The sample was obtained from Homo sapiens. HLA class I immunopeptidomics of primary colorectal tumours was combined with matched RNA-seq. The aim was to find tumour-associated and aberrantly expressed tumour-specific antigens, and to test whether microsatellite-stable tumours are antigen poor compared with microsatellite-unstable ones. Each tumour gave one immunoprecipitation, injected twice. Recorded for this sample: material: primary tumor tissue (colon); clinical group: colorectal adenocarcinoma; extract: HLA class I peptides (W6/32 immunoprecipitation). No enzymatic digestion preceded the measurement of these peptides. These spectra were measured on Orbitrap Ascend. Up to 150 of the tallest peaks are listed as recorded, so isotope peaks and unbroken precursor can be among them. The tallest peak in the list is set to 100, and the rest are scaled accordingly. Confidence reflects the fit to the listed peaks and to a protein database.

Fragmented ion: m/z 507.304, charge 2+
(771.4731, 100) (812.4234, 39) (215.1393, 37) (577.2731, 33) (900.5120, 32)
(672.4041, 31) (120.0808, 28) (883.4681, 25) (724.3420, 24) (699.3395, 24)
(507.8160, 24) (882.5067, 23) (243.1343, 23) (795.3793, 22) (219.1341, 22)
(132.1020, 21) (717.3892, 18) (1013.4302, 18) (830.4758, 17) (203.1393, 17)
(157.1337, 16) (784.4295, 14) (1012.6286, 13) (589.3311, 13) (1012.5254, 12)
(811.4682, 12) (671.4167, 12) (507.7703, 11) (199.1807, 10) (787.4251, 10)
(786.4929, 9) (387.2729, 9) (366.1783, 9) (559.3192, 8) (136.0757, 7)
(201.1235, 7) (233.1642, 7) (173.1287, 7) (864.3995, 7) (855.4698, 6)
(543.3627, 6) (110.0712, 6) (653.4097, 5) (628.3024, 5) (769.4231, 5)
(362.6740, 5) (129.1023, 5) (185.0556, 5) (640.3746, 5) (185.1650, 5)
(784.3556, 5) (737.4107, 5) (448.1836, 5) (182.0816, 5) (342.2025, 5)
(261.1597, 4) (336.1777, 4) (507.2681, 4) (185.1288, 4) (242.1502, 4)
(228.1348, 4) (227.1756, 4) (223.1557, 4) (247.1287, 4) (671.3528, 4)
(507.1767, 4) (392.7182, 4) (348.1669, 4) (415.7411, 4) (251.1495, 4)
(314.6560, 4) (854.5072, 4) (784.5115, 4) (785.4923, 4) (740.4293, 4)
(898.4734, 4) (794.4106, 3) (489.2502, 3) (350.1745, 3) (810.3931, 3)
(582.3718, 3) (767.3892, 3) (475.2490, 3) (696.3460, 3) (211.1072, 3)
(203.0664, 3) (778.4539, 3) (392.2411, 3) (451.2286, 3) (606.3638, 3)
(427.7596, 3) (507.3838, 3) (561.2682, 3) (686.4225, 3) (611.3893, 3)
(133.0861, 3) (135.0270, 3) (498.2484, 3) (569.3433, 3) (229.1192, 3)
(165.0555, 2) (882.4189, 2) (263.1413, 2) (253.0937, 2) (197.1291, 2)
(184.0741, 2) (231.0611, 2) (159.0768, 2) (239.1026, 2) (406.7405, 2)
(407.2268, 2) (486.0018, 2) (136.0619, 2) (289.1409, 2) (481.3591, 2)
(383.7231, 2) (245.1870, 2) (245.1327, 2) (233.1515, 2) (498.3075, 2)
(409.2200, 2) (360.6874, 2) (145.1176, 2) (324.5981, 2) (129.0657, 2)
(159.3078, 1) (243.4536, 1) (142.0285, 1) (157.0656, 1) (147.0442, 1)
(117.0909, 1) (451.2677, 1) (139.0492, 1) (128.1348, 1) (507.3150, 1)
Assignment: LEVLREAAL
Confidence in the match: 99%
Modifications: none
Elemental formula: C45H80N12O14
Calculated monoisotopic mass: 1012.5917 Da
Explained intensity: 30%
Bonds covered: 8 of 8
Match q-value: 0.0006
Protein's organism: Homo sapiens
Neutral mass: 1012.593 Da
Labelled peaks:
| m/z | ion |
|---|---|
| 132.1020 | y1 |
| 203.1393 | y2 |
| 559.3192 | y5 |
| 672.4041 | y6 |
| 771.4731 | y7 |
| 900.5120 | y8 |
| 243.1343 | b2 |
| 342.2025 | b3 |
| 611.3893 | b5 |
| 740.4293 | b6 |
| 811.4682 | b7 |
| 882.5067 | b8 |
| 185.1288 | y2-H2O |
| 215.1393 | a2 |
| 854.5072 | a8 |
| 498.3075 | int. EVLR |